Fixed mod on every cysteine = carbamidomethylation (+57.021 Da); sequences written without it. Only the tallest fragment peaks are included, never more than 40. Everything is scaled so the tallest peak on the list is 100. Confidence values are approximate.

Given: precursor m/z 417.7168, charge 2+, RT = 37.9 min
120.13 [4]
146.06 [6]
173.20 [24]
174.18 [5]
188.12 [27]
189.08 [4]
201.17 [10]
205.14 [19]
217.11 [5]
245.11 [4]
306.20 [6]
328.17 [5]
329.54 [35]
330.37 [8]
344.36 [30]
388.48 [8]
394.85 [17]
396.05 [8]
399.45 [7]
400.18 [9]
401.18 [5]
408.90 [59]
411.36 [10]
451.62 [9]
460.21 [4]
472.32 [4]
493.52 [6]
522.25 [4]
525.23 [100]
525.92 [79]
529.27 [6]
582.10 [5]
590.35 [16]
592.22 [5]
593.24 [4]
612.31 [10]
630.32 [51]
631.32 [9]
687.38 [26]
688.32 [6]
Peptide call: FPRAGTW
Certainty: 99%
Modified residues: none
Molecular formula: C40H55N11O9
Calculated mass: 833.4184 Da
Error: +0.7 ppm
Share of listed intensity explained: 42%
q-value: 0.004
Species: Homo sapiens
Cleavage: one end was not made by the enzyme
Peak assignments: y1-NH3 at 188.12, y1 at 205.14, a2 at 217.11, b2 at 245.11, y2 at 306.20, y6^2 at 344.36, p-H2O^2 at 408.90, b4 at 472.32, b5 at 529.27, y5 at 590.35, b6-H2O at 612.31, b6 at 630.32, b6 13C at 631.32, y6 at 687.38, y6 13C at 688.32

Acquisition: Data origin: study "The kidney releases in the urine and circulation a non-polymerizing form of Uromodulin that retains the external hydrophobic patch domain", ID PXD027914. The sample was taken from Homo sapiens. Sample conditions: method: Orbitrap Fusion Lumos, chymotrypsin digest, CID. Peptides were generated by digestion with chymotrypsin. Fragmentation was done with CID. Fragment masses are of low resolution, good to about 0.5 m/z.